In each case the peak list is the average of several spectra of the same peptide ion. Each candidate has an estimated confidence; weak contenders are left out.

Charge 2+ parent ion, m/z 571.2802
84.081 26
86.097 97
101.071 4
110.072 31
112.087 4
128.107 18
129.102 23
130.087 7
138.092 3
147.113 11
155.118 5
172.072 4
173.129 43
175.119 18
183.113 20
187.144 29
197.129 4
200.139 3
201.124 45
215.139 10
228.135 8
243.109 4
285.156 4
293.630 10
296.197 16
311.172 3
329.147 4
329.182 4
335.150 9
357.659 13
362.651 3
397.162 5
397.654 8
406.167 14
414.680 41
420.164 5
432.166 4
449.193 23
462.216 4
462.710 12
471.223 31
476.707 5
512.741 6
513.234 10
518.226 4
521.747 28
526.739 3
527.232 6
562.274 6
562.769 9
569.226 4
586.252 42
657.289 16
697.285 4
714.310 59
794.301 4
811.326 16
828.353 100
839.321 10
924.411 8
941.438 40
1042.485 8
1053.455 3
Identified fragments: 86.097: Imm-L/I; 110.072: Imm-H; 112.087: Imm-R-17; 172.072: int NG; 173.129: a_2; 175.119: y_1; 183.113: b_2-18; 187.144: int TI-28; 197.129: int TI-18; 200.139: int IN-28; 201.124: b_2; 215.139: int TI; 228.135: int IN; 243.109: int NGA; 285.156: int ING; 296.197: b_3-18; 311.172: int TIN-18; 329.147: y_5^2; 329.182: int TIN; 335.150: y_2; 357.659: y_6^2; 406.167: y_7-17^2; 414.680: y_7^2; 432.166: y_3-17; 449.193: y_3; 462.710: y_8-17^2; 471.223: y_8^2; 512.741: y_9-18^2; 513.234: y_9-17^2; 521.747: y_9^2; 562.274: precursor-18^2; 562.769: precursor-17^2; 569.226: y_4-17; 586.252: y_4; 657.289: y_5; 697.285: y_6-17; 714.310: y_6; 811.326: y_7-17; 828.353: y_7; 924.411: y_8-17; 941.438: y_8; 1042.485: y_9
Proposed sequence: VTINGAHNC(+57.02)R
Confidence in the match: secure, 99%
PTMs: carbamidomethylation on C9 | Theoretical neutral mass: 1140.5458 Da | Cleavages seen: 9 of 9 | Protein: Nucleoid-associated protein YbaB (ybaB, P0A8B5) | Position in protein: 44-53 | Order not shown by the fragments: none

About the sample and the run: Source organism: Escherichia coli. Precursor fragmentation: HCD.